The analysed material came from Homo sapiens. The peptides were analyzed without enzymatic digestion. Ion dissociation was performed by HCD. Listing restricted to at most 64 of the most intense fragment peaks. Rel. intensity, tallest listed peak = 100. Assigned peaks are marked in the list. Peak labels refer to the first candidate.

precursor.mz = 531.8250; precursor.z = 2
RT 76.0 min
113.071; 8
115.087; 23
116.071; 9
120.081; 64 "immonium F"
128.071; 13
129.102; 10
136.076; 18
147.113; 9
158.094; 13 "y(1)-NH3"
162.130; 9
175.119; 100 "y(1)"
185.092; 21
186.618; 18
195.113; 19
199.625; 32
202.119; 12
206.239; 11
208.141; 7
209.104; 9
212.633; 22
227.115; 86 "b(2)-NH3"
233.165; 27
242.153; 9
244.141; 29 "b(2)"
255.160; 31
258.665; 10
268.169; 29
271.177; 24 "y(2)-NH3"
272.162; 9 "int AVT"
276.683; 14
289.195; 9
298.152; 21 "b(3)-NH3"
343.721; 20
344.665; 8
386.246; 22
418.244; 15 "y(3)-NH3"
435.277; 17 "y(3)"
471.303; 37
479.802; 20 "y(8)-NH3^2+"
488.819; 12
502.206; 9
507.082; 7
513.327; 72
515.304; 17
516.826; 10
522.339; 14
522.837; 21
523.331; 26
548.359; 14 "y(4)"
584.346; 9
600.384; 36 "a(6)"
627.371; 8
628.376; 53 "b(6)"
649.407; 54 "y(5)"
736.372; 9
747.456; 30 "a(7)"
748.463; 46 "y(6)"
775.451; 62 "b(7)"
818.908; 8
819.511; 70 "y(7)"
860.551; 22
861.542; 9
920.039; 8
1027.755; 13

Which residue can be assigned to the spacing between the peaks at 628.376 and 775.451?
The spacing comes out at 147.075. That corresponds to phenylalanine (F), residue mass 147.068.

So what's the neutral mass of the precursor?
Take the m/z, subtract 1.00728, multiply what remains by 2, and you get 1061.635 Da.

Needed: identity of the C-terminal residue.
Arginine, R.

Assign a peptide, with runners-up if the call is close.
  SRAVTIFIR	99%

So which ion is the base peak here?
The ion y(1) accounts for m/z 175.119: the last residue (R), charge 1+.

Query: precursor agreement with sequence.
With a calculated m/z of 531.8246, the error comes to +0.8 ppm.

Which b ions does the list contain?
b2, b6 and b7.

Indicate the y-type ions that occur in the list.
y1, y3, y4, y5, y6 and y7.